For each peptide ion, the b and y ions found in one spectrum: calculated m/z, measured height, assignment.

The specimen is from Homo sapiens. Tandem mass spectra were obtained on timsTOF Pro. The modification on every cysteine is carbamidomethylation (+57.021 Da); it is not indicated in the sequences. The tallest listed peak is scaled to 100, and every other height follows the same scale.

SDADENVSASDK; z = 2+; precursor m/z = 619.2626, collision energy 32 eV
349.172=44 "y3+"
507.241=100 "y5+"
518.173=38 "b5+"
606.309=30 "y6+"
632.216=36 "b6+"
720.352=25 "y7+"
731.284=13 "b7+"
818.316=32 "b8+"
849.395=49 "y8+"
964.422=10 "y9+"
1035.459=22 "y10+"
1150.486=24 "y11+"

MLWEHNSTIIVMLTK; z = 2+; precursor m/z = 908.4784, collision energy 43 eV
361.245=71 "y3+"
492.285=23 "y4+"
560.254=40 "b4+"
591.353=65 "y5+"
697.313=53 "b5+"
704.438=33 "y6+"
811.356=39 "b6+"
898.388=73 "b7+"
918.569=47 "y8+"
999.435=82 "b8+"
1005.601=56 "y9+"
1119.644=75 "y10+"
1225.603=100 "b10+"
1324.672=46 "b11+"
1455.712=37 "b12+"
1571.825=33 "y13+"

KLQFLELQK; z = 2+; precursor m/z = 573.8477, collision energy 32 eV
370.245=100 "b3+"
388.255=55 "y3+"
517.298=68 "y4+"
630.382=38 "y5+"
630.397=52 "b5+"
759.440=35 "b6+"
777.451=99 "y6+"
872.524=30 "b7+"
905.509=35 "y7+"
1000.583=34 "b8+"
1018.593=64 "y8+"

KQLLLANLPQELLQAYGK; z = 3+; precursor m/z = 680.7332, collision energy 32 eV
391.250=5 "b7++"
438.235=58 "y4+"
483.329=40 "b4+"
560.348=40 "b10++"
566.293=53 "y5+"
573.811=100 "y10++"
596.413=52 "b5+"
667.450=43 "b6+"
679.377=39 "y6+"
781.493=35 "b7+"
792.461=57 "y7+"
894.577=69 "b8+"
921.504=42 "y8+"
1049.563=31 "y9+"
1146.615=12 "y10+"

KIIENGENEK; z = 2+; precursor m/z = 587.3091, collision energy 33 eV
242.186=100 "b2+"
355.270=85 "b3+"
390.198=59 "y3+"
484.313=84 "b4+"
576.262=28 "y5+"
690.305=44 "y6+"
784.420=80 "b7+"
819.348=74 "y7+"
898.463=88 "b8+"
932.432=86 "y8+"
1027.505=45 "b9+"
1045.516=67 "y9+"